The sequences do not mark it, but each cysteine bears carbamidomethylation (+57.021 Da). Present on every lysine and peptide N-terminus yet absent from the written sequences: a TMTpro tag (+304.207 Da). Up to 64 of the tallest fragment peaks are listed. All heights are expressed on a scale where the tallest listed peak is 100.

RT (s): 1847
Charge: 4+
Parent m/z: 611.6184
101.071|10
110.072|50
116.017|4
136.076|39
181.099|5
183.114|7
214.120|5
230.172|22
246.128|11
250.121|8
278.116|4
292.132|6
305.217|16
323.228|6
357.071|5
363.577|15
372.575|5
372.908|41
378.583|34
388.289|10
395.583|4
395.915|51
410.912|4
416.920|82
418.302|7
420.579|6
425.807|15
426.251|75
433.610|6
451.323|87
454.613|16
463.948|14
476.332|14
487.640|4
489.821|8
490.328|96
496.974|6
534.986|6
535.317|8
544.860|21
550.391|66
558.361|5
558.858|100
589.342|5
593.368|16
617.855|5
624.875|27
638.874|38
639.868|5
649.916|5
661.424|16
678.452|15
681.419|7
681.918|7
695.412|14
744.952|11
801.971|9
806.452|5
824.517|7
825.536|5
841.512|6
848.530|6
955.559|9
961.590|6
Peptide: LKEHCIVNYQVK [99%]
Mods: only the fixed ones
Molecular formula: C92[13C]21H186N22[15N]6O28S
Theoretical neutral mass: 2442.4239 Da
Explained intensity: 64%
Bonds covered: 11 of 11
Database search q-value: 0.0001
Observed mass: 2442.444 Da
Residues the ladder does not order: none
Peaks accounted for:
101.071  immonium Q
110.072  immonium H
136.076  immonium Y
214.120  internal VN
250.121  internal NY-CO
278.116  internal NY
292.132  internal YQ
305.217  tag ion
372.908  b4+++
418.302  b1
425.807  b2++
426.251  b5+++
451.323  y1
463.948  b6+++
490.328  b3++
496.974  b7+++
534.986  b8+++
535.317  b8+++ 13C
550.391  y2
558.858  b4++
589.342  b9+++
638.874  b5++
661.424  y3-NH3
678.452  y3
695.412  b6++
744.952  b7++
801.971  b8++
841.512  y4
955.559  y5

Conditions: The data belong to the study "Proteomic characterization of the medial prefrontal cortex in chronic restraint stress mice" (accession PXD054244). The sample was taken from Mus musculus. Protein digestion was performed with trypsin. The mass spectrometer used for acquisition was Orbitrap Fusion Lumos.